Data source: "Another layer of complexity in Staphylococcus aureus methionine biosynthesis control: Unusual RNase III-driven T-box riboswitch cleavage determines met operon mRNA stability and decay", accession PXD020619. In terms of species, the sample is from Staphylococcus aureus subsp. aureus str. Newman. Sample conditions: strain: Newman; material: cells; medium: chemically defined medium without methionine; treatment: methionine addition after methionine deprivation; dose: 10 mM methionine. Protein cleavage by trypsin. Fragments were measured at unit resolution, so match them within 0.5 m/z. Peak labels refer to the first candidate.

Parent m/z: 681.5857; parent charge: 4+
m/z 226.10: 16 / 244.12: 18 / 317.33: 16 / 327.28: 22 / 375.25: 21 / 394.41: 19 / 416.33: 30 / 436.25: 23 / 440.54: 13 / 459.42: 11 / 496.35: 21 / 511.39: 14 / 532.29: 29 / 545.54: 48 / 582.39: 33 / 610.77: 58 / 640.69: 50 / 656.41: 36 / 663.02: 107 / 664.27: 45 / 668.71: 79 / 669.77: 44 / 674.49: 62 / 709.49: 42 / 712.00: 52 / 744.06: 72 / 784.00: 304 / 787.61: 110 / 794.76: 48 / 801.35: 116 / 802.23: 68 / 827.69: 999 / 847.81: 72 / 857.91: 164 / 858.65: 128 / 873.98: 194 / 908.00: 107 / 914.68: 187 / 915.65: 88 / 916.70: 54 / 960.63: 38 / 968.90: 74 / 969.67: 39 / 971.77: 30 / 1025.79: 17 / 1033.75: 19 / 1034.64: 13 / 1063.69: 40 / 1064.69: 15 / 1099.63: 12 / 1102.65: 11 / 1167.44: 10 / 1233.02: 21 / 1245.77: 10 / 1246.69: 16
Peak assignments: 416.33 is y4 | 545.54 is y5 | 674.49 is y6 | 787.61 is y7 | 1063.69 is y9 | 827.69 is y21+++ | 375.25 is b3 | 1233.02 is b21++ | 656.41 is y6-H2O | 784.00 is y13++ or y20+++ | 1064.69 is y9 13C
Sequences that fit:
  NEMTDLQSTHKDFLFEIEEVGIK: 0.99
Elemental formula: C120H187N29O41S | Theoretical neutral mass: 2722.3160 Da | Bond coverage: 8 of 22 | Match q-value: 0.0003 | Protein's organism: Staphylococcus aureus